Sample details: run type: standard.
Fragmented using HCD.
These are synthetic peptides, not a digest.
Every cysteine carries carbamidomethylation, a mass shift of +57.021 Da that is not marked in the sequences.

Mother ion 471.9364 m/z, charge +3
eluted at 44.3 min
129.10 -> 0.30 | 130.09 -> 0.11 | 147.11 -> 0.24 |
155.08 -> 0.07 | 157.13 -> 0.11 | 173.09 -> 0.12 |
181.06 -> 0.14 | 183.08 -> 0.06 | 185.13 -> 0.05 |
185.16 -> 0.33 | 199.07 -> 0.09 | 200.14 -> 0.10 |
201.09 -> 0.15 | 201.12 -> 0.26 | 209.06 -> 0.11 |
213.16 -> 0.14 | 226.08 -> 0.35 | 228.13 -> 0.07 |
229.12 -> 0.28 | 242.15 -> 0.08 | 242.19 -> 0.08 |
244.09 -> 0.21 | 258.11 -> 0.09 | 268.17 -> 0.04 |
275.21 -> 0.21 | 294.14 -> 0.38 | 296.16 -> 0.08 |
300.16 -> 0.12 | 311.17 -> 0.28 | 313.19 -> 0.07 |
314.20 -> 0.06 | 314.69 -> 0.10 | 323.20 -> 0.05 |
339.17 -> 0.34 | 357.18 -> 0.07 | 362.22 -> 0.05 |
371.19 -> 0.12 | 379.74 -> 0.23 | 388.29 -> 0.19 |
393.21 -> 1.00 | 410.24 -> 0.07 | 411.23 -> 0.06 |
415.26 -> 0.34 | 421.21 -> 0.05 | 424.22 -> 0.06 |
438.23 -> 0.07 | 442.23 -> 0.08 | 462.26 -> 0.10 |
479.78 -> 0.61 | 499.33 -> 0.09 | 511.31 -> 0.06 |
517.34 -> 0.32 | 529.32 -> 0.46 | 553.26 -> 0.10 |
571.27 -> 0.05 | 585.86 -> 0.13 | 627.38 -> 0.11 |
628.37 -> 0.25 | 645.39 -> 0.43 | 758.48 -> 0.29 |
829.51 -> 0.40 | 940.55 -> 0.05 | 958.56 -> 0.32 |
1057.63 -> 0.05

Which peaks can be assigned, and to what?
129.10 = y1-H2O, 130.09 = y1-NH3, 147.11 = y1, 157.13 = internal AL-CO, 173.09 = internal EA-CO, 183.08 = internal EA-H2O, 185.13 = internal AL, 185.16 = internal LV-CO, 200.14 = internal NL-CO, 201.09 = internal EA, 201.12 = internal VE-CO, 213.16 = internal LV, 226.08 = b2-H2O, 228.13 = internal NL, 229.12 = internal VE, 242.15 = internal LQ, 242.19 = internal LK, 244.09 = b2, 258.11 = internal QE, 275.21 = y2, 300.16 = internal VEA, 313.19 = internal ALQ, 314.69 = y5-NH3++, 323.20 = y5++, 339.17 = b3-H2O, 357.18 = b3, 371.19 = internal LQE, 379.74 = y6++, 388.29 = y3, 415.26 = y7++, 438.23 = b4-H2O, 442.23 = internal EALQ, 479.78 = y8++, 517.34 = y4, 529.32 = y9++, 585.86 = y10++, 627.38 = y5-H2O, 628.37 = y5-NH3, 645.39 = y5, 758.48 = y6, 829.51 = y7, 940.55 = y8-H2O, 958.56 = y8, 1057.63 = y9

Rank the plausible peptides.
ENLVEALQELKK (confidence 0.99)

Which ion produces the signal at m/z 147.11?
m/z 147.11 is y1: the last residue (K), charge 1+.